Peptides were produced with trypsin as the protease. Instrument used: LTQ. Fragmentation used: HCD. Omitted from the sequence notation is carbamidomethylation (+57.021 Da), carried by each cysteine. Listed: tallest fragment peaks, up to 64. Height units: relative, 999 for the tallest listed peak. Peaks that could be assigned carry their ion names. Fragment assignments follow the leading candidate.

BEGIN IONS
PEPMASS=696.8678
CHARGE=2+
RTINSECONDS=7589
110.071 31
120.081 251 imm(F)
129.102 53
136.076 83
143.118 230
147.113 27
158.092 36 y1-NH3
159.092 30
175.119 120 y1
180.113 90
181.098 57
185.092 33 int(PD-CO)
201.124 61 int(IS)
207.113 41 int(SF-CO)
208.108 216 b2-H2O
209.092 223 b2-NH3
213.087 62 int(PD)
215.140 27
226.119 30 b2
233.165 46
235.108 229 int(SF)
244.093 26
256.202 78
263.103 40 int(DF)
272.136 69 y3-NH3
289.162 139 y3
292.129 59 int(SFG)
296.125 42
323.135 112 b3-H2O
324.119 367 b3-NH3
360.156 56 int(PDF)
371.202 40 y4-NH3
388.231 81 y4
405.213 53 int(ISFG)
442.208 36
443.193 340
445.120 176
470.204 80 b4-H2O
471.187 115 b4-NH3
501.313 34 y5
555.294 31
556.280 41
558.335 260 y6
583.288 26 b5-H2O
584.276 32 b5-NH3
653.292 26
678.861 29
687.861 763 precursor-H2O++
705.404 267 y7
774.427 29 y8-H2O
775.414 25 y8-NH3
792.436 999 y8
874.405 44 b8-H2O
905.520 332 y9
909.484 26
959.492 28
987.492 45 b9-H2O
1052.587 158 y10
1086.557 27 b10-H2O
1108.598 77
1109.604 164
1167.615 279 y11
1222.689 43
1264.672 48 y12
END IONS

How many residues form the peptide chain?
Residues: 13.

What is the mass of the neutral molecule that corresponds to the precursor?
The value is 1391.721 Da, the product of (m/z − 1.00728) and 2.

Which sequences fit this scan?
* QPDFISFGLVGGR | 0.99

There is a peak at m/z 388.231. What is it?
m/z: 388.231 | Ion: y4 | Description: the last 4 residues (VGGR), charge 1+

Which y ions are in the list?
y1, y3, y4, y5, y6, y7, y8, y9, y10, y11 and y12.

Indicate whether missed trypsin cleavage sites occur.
Missed sites: 0.